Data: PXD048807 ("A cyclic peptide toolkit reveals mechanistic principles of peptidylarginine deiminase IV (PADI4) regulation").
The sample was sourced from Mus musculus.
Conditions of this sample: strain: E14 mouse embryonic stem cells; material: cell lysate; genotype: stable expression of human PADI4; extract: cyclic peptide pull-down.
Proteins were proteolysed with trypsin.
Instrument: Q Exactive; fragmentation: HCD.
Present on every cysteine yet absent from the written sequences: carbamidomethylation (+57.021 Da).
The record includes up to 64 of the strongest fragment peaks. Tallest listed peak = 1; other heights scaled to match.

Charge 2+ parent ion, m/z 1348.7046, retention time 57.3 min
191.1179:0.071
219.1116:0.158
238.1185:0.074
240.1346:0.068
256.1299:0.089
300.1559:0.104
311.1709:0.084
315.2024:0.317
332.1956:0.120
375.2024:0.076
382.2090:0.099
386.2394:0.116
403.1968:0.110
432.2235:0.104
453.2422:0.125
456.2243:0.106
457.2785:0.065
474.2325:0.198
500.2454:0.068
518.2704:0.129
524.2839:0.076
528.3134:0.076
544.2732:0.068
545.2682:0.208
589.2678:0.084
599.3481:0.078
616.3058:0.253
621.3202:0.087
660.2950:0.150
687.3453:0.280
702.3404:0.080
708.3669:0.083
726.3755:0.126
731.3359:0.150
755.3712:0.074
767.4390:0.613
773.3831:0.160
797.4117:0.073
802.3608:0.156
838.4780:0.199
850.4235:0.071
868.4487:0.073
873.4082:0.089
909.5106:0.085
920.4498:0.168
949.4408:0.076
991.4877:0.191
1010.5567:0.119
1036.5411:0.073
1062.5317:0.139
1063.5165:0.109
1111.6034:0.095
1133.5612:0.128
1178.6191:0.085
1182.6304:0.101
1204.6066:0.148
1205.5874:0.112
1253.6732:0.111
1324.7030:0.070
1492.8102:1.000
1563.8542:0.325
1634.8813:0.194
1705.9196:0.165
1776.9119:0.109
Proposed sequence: AFLADPSAFAAAAPAAAATTAAPAAAAAPAK
Certainty: 99%
Next best: n/a
Backbone bonds with an ion: 23 of 30; Taxon: Mus musculus; Residues whose order the peaks leave open: A1-F2, A4-D5, P6-S7, P14-A15, P23-A24, P29-K31
Identified fragments:
mz,ion
315.2024,y3+
386.2394,y4+
457.2785,y5+
528.3134,y6+
599.3481,y7+
767.4390,y9+
838.4780,y10+
909.5106,y11+
1010.5567,y12+
1111.6034,y13+
1182.6304,y14+
1253.6732,y15+
1324.7030,y16+
1492.8102,y18+
1563.8542,y19+
1634.8813,y20+
1705.9196,y21+
219.1116,b2+
332.1956,b3+
518.2704,b5+
702.3404,b7+
773.3831,b8+
920.4498,b9+
991.4877,b10+
1062.5317,b11+
1133.5612,b12+
1204.6066,b13+
500.2454,b5-H2O+
755.3712,b8-H2O+
191.1179,a2+
238.1185,internal PSA-H2O
240.1346,internal AAP
256.1299,internal PSA
300.1559,internal LAD
311.1709,internal AAAP
382.2090,internal PAAAA
403.1968,internal PSAF
453.2422,internal PAAAAA
474.2325,internal PSAFA
545.2682,internal PSAFAA